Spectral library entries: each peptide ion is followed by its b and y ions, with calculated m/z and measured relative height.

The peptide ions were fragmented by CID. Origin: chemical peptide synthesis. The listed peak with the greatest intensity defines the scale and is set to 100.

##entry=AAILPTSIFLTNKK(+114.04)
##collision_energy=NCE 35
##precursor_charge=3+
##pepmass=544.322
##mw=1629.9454
|Peak m/z|Intensity|ion|
|---|---|---|
|256.166|16|b3|
|261.156|2|y1|
|359.216|2|y5^2|
|369.250|13|b4|
|432.751|2|y6^2|
|466.302|1|b5|
|503.294|5|y3|
|532.809|2|y8^2|
|583.332|1|y9^2|
|604.341|7|y4|
|631.859|87|y10^2|
|654.382|1|b7|
|688.401|88|y11^2|
|717.425|3|y5|
|744.943|100|y12^2|
|767.466|2|b8|
|780.461|5|y13^2|
|864.494|2|y6|
|914.535|2|b9|
$$$$

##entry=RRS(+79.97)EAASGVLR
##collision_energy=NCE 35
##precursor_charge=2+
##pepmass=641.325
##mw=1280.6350
|Peak m/z|Intensity|ion|
|---|---|---|
|266.166|2|y5^2|
|288.203|50|y2|
|301.685|1|y6^2|
|313.210|100|b2|
|340.647|3|b5^2|
|387.271|3|y3|
|401.725|4|y8^2|
|419.682|15|b7^2|
|444.293|25|y4|
|448.193|1|b8^2|
|480.208|5|b3|
|485.224|9|y9^2|
|497.727|14|b9^2|
|531.325|14|y5|
|554.269|34|b10^2|
|563.274|33|y10^2|
|602.362|35|y6|
|609.250|69|b4|
|673.399|33|y7|
|680.288|6|b5|
|751.325|1|b6|
|802.442|45|y8|
|838.357|1|b7|
|895.378|5|b8|
|969.440|33|y9|
|994.447|10|b9|
|1107.531|20|b10|
|1125.541|9|y10|
$$$$

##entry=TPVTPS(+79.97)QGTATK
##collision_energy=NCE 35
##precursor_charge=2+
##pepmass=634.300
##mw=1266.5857
|Peak m/z|Intensity|ion|
|---|---|---|
|199.108|9|b2|
|248.160|7|y2|
|298.176|47|b3|
|303.166|8|y6^2|
|319.198|9|y3|
|386.665|24|y7^2|
|399.224|77|b4|
|420.245|7|y4|
|435.192|42|y8^2|
|477.267|29|y5|
|485.716|12|y9^2|
|496.277|25|b5|
|535.250|43|y10^2|
|605.325|100|y6|
|663.275|14|b6|
|772.324|36|y7|
|791.333|5|b7|
|848.355|10|b8|
|869.376|88|y8|
|949.403|7|b9|
|970.424|32|y9|
|1069.493|11|y10|
|1121.487|20|b11|
$$$$

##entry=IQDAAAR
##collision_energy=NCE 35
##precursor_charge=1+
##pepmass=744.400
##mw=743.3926
|Peak m/z|Intensity|ion|
|---|---|---|
|242.150|2|b2|
|246.156|2|y2|
|317.193|2|y3|
|357.177|5|b3|
|388.230|100|y4|
|428.214|3|b4|
|499.251|5|b5|
|503.257|13|y5|
|570.288|3|b6|
|631.316|3|y6|
$$$$

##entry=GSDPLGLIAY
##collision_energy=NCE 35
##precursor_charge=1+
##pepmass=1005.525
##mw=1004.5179
|Peak m/z|Intensity|ion|
|---|---|---|
|527.246|1|b6|
|640.330|31|b7|
|746.445|14|y7|
|753.414|100|b8|
|824.451|96|b9|
|861.472|3|y8|
$$$$